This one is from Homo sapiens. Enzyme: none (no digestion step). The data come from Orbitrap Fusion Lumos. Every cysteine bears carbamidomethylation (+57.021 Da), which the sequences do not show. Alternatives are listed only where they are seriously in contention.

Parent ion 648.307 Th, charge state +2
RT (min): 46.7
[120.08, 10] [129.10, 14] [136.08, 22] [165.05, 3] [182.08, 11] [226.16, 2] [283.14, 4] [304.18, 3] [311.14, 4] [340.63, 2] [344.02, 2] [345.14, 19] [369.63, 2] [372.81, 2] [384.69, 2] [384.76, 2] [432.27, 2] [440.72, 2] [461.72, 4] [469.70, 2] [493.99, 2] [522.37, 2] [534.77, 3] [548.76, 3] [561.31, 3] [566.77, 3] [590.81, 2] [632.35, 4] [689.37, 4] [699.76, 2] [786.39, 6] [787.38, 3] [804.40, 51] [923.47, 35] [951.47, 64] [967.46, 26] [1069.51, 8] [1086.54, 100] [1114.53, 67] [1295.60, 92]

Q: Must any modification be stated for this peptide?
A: No.

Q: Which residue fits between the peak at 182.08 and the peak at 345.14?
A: The gap comes to 163.06. The residue that fits is tyrosine (Y), residue mass 163.06.

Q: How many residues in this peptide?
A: It has 10 residues.

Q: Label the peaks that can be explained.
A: 182.08 [y1], 345.14 [y2], 304.18 [b2], 432.27 [b3], 561.31 [b4], 632.35 [b5], 689.37 [b6], 804.40 [b7], 951.47 [b8], 1114.53 [b9], 786.39 [b7-H2O], 787.38 [b7-NH3], 548.76 [b9-H2O++], 923.47 [a8], 1086.54 [a9], 1295.60 [precursor], 283.14 [int(FY-CO)], 311.14 [int(FY)], 120.08 [imm(F)], 136.08 [imm(Y)]

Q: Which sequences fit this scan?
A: FRKEAGDFYY
Est. probability: 99%